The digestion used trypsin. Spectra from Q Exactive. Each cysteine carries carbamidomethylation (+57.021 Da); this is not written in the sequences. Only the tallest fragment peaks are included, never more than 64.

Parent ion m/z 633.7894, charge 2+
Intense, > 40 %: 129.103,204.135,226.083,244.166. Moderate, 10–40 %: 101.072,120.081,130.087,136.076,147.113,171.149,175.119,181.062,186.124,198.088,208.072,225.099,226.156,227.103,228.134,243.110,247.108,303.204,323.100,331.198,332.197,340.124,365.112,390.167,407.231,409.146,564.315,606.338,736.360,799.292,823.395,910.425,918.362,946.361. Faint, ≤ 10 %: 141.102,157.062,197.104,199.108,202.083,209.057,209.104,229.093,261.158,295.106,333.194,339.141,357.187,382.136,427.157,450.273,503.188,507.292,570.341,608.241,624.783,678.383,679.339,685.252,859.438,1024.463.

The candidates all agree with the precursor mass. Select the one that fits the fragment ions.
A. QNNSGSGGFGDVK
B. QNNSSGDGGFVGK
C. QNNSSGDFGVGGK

Answer: B
Matched fragment ions of the b and y series: 6 for A, 12 for B and 10 for C.

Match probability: 0.99
Assignments:
204.135  y2
129.103  y1-H2O
226.083  b2-NH3
303.204  y3
120.081  immonium F
147.113  y1
736.360  y8
564.315  y6
823.395  y9
340.124  b3-NH3
101.072  a1
225.099  b2-H2O
910.425  y10
186.124  y2-H2O
130.087  y1-NH3
799.292  b9-H2O
946.361  b10-H2O
243.110  b2
450.273  y4
507.292  y5
685.252  b7-H2O
339.141  b3-H2O
202.083  int(NS)
427.157  b4-NH3
229.093  int(NN)
679.339  y7
1024.463  y11
624.783  precursor-H2O++